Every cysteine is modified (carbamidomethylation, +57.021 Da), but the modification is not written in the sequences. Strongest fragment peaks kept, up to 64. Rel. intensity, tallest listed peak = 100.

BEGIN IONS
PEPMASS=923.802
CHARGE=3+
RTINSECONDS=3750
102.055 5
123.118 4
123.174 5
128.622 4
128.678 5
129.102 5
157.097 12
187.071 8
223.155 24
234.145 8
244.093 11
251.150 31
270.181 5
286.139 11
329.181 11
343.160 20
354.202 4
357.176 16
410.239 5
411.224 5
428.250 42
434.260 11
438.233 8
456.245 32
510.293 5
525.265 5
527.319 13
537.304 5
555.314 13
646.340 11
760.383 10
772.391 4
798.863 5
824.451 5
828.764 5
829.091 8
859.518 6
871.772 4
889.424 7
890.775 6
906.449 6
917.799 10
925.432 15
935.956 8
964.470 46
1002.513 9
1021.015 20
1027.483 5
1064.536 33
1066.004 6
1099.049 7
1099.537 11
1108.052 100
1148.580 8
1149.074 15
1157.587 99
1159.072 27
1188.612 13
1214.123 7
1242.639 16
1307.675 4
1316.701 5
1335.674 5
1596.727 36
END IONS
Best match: VGEGIVSSIGSSENHKSVLENPDSISK
Assignment confidence: near certain
Runners-up: n/a
Share of listed intensity explained: 74%; Neutral mass: 2768.384 Da
Annotation:
mz,ion
102.06,imm E
129.10,a2
157.10,b2
187.07,int. GE
234.15,y2
244.09,int. EN
270.18,int. GIV
286.14,b3
343.16,b4
357.18,int. LEN
428.25,a5
434.26,y4
438.23,b5-H2O
456.25,b5
527.32,a6
537.30,b6-H2O
555.31,b6
646.34,y6
760.38,y7
824.45,b9-H2O
871.77,y25^3
889.42,y8
890.78,y26^3
917.80,precursor-H2O^3
935.96,y17^2
964.47,y18^2
1002.51,y9
1021.02,y19^2
1064.54,y20^2
1099.05,y21-H2O^2
1099.54,y21-NH3^2
1108.05,y21^2
1148.58,y22-H2O^2
1149.07,y22-NH3^2
1157.59,y22^2
1188.61,y11
1214.12,y23^2
1242.64,y24^2
1316.70,y12
1335.67,y26^2

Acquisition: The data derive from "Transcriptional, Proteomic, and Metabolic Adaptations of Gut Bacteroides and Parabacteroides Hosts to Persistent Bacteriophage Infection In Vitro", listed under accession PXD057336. The study asks how gut Bacteroides and Parabacteroides hosts adapt to persistent phage infection (crAss-like and other phages), allowing phage and host to coexist. Four phage-host pairs were serially co-cultured with phage, or without phage as controls, for 5 days in FAB medium, with 4 biological replicates each. Cell pellets and culture supernatants were collected at mid-log phase on day 5 for proteomics. The sample was digested using trypsin. For these measurements the instrument was Orbitrap Exploris 480 and fragmentation was done by HCD.